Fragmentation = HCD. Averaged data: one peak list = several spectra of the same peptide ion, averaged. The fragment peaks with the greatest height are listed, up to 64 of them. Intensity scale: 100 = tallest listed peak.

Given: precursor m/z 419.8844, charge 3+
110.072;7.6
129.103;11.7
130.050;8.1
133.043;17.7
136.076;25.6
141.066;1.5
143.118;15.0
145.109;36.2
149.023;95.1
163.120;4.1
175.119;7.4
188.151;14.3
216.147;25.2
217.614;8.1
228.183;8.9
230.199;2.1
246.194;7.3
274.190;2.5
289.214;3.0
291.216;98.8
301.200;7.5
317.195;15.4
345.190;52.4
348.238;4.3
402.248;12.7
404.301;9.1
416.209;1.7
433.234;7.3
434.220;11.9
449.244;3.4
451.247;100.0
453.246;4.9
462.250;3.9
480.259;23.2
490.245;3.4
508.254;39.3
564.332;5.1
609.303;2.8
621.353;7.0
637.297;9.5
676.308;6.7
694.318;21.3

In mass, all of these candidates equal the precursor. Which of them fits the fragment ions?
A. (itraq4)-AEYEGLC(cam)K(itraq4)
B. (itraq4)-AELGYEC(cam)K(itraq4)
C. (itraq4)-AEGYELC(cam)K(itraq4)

(itraq4)-AEYEGLC(cam)K(itraq4), labeled A. Ion matches (b and y): 9 for A, 4 for B and 6 for C.

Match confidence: high
Fragment ions: immonium C(cam) (133.043), immonium Y (136.076), intact tag (145.109), a1+ (188.151), b1+ (216.147), y2-NH3++ (217.614), y1-NH3+ (274.190), y1+ (291.216), a2+ (317.195), b2+ (345.190), y2-H2O+ (433.234), y2-NH3+ (434.220), y2+ (451.247), a3+ (480.259), b3-H2O+ (490.245), b3+ (508.254), y3+ (564.332), a4+ (609.303), y4+ (621.353), b4+ (637.297), b5-H2O+ (676.308), b5+ (694.318)